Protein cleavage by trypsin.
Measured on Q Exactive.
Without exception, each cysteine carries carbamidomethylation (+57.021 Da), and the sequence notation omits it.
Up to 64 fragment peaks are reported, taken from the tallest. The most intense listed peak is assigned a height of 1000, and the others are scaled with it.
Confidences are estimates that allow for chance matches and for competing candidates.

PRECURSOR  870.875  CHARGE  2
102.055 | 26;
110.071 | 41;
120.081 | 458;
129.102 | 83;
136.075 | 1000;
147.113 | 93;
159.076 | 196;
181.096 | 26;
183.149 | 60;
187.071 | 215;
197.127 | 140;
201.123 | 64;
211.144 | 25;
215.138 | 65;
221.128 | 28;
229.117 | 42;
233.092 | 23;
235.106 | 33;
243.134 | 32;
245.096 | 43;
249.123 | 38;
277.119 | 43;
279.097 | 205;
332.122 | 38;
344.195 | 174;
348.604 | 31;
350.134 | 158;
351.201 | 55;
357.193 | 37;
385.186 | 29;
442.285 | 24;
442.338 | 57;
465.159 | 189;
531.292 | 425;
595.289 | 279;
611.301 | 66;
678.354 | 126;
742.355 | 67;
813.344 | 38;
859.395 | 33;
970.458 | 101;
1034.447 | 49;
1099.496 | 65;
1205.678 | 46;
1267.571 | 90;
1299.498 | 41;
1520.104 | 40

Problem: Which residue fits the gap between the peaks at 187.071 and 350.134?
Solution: Gap: 163.063 | Match: tyrosine (Y) | Residue mass: 163.063

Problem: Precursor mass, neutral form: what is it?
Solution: 1739.735 Da; that is (m/z − 1.00728) times 2.

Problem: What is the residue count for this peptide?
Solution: 14 amino acid residues.

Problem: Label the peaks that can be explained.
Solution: imm. E = 102.06, imm. F = 120.08, y1-H2O = 129.10, imm. Y = 136.08, y1 = 147.11, a2 = 159.08, b2 = 187.07, DI-CO internal = 201.12, IE-CO internal = 215.14, DI internal = 229.12, AY internal = 235.11, IE internal = 243.13, PM(ox) internal = 245.10, EF-CO internal = 249.12, EF internal = 277.12, YD internal = 279.10, b3-H2O = 332.12, b3 = 350.13, y3 = 351.20, b4 = 465.16, y5-CH4SO = 531.29, y5 = 595.29, y6-CH4SO = 678.35, y6 = 742.36, y8-CH4SO = 970.46

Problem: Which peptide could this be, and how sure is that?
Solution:
- DAYDIEYEFPM(ox)GFK: high, 99%